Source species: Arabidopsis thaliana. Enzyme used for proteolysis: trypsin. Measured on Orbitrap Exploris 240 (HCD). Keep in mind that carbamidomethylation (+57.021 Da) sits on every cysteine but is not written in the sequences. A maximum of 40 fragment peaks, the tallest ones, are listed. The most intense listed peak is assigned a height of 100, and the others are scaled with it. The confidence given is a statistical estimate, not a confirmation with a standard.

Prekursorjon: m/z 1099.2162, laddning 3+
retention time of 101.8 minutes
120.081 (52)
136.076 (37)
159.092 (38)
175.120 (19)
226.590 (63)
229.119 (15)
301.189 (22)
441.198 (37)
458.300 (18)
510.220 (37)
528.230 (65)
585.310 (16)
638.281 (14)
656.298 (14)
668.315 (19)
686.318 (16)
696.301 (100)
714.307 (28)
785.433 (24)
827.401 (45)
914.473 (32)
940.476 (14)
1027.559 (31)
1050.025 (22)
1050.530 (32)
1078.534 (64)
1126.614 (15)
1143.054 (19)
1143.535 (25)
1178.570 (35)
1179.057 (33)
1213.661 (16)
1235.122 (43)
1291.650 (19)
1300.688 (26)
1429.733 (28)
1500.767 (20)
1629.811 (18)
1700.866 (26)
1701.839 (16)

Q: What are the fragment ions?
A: 175.120 y1 +R, 585.310 y5, 785.433 y7 +SL, 914.473 y8 +E, 1027.559 y9 +L, 1126.614 y10 +V, 1213.661 y11 +S, 1300.688 y12 +S, 1429.733 y13 +E, 1500.767 y14 +A, 1629.811 y15 +E, 1700.866 y16 +A, 1050.025 y20^2+, 1078.534 y21^2+ +G, 1143.054 y22^2+ +E, 1178.570 y23^2+ +A, 1235.122 y24^2+ +L, 1291.650 y25^2+ +I, 441.198 b4, 528.230 b5 +S, 714.307 b6 +W, 827.401 b7 +I, 940.476 b8 +L, 510.220 b5-18, 696.301 b6-18, 686.318 a6, 229.119 internal ID, 159.092 Imm-W, 1050.530 y20^2+ M+1

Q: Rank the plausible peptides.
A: {"[-17.0265]-QTIDSWILAEGPDSVAEAESSVLESLSSHVR": "99%"}

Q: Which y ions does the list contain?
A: y1, y5, y7, y8, y9, y10, y11, y12, y13, y14, y15, y16, y20, y21, y22, y23, y24 and y25.

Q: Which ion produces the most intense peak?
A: Assignment for m/z 696.301: b6-18, i.e. the first 6 residues (QTIDSW), charge 1+ after loss of water.

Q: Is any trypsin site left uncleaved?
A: No site was missed.

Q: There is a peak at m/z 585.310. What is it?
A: The signal at m/z 585.310 is annotated y5: the last 5 residues (SSHVR), charge 1+.